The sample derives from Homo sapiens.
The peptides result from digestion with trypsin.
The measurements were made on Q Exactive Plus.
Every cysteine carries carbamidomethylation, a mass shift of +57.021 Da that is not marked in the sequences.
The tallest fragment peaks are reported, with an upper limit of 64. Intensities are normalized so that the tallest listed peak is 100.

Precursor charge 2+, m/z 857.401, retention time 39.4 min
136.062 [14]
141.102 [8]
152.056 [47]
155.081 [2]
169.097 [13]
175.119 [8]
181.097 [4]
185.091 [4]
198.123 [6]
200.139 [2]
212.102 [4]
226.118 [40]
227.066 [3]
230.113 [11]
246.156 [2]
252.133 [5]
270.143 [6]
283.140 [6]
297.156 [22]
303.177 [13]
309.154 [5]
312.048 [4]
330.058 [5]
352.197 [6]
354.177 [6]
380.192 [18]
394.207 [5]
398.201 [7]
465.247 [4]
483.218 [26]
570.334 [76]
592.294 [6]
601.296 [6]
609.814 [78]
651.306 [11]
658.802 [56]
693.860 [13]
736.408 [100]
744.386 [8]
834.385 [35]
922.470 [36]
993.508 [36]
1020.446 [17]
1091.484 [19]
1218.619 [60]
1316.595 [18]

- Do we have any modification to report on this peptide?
  Yes. What should be reported: phosphorylation on S12.

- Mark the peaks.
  {"141.102": "internal-PA-CO", "155.081": "internal-PG", "169.097": "internal-PA", "175.119": "y(1)", "198.123": "internal-PQ-CO", "212.102": "b(3)-H2O", "226.118": "internal-PQ", "230.113": "b(3)", "246.156": "y(2)", "252.133": "internal-ATP-H2O", "270.143": "internal-ATP", "297.156": "internal-APQ", "303.177": "y(3)", "309.154": "b(4)-H2O", "354.177": "internal-PQAG", "380.192": "b(5)-H2O", "394.207": "internal-PAPQ", "398.201": "b(5)", "465.247": "internal-PAPQA", "483.218": "internal-PQAGE", "570.334": "y(6)", "609.814": "y(13)-H3PO4++", "658.802": "y(13)++", "693.860": "y(15)-H3PO4++", "736.408": "y(8)-H3PO4", "744.386": "y(16)-H3PO4++", "834.385": "y(8)", "922.470": "y(10)-H3PO4", "993.508": "y(11)-H3PO4", "1020.446": "y(10)", "1091.484": "y(11)", "1218.619": "y(13)-H3PO4", "1316.595": "y(13)"}

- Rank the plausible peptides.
  1. GATPAPQAGEPS[Phospho]PGLGAR | 99%

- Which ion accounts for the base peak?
  The ion y(8)-H3PO4 accounts for m/z 736.408: the last 8 residues (PSPGLGAR), charge 1+ after loss of phosphoric acid.

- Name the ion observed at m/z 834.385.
  Assignment for m/z 834.385: y(8), i.e. the last 8 residues (PSPGLGAR), charge 1+.

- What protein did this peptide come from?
  Reticulon-1 (RTN1, Q16799), residues 37 to 54.

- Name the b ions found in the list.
  b3 and b5.